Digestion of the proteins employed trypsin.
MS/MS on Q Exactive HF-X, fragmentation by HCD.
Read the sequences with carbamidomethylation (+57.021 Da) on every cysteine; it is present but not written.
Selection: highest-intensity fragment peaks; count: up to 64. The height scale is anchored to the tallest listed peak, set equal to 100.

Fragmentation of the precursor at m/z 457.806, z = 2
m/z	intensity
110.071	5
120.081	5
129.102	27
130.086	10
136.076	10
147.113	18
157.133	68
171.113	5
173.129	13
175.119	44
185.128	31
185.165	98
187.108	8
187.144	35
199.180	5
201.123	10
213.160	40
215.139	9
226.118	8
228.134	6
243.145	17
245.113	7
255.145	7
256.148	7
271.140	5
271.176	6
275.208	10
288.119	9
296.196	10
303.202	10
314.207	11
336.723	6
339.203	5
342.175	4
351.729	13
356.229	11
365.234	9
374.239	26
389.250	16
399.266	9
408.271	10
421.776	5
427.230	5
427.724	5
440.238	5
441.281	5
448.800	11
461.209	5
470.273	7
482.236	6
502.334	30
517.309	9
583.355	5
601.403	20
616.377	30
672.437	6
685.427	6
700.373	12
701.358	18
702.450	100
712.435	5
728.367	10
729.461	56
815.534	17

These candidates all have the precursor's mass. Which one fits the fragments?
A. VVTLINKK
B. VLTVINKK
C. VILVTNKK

B
Matched b and y ions stand at 6 for A, 11 for B and 8 for C.

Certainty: 0.99
Identified fragments: y1-H2O = 129.102, y1-NH3 = 130.086, y1 = 147.113, int TV-CO = 173.129, a2 = 185.165, int LT-CO = 187.144, int TV = 201.123, b2 = 213.160, int LT = 215.139, int IN = 228.134, int NK = 243.145, y2 = 275.208, b3-H2O = 296.196, b3 = 314.207, y6 2+ = 351.729, int INK = 356.229, y3 = 389.250, y7-H2O 2+ = 399.266, y7 2+ = 408.271, precursor-H2O 2+ = 448.800, y4 = 502.334, y5 = 601.403, y6-NH3 = 685.427, y6 = 702.450, y7 = 815.534